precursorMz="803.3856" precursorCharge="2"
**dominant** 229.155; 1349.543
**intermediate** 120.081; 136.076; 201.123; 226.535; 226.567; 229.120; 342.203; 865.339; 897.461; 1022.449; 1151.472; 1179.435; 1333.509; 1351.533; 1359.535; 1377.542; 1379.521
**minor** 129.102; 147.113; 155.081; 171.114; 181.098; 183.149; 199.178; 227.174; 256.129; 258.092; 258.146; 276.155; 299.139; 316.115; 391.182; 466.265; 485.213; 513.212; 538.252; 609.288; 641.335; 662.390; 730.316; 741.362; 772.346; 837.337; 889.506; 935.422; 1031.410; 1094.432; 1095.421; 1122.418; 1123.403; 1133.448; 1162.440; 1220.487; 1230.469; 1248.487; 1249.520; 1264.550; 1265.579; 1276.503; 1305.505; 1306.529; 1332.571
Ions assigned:
  201.12 a_2
  120.08 F immonium
  229.12 b_2
  136.08 Y immonium
  1151.47 y_9
  342.20 b_3
  1022.45 y_8
  609.29 y_5
  538.25 y_4
  129.10 y_1-H2O
  772.35 y_6
  391.18 y_3
  258.15 y_2-H2O
  935.42 y_7
  147.11 y_1
  276.16 y_2
Call: DIILESYYAFDEK [very high]
Calculated monoisotopic mass: 1604.7610 Da
Explained intensity: 23%
Cleavages seen: 11 of 12
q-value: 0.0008
Source protein: Peptidase M3 (CBS1_05135, A0AAE5XBJ8)
Stretches of unproven order: D1-I2

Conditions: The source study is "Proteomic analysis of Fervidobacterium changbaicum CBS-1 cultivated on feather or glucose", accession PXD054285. The analysed material came from Fervidobacterium changbaicum. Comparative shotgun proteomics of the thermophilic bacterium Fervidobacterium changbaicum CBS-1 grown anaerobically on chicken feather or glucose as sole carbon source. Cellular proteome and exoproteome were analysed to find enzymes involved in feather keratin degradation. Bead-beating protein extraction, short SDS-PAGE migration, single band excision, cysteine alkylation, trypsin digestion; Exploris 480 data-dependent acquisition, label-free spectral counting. Recorded for this sample: strain: CBS-1; genome: CP026721. The proteins had been digested by trypsin. Mass spectrometer used: Orbitrap Exploris 480.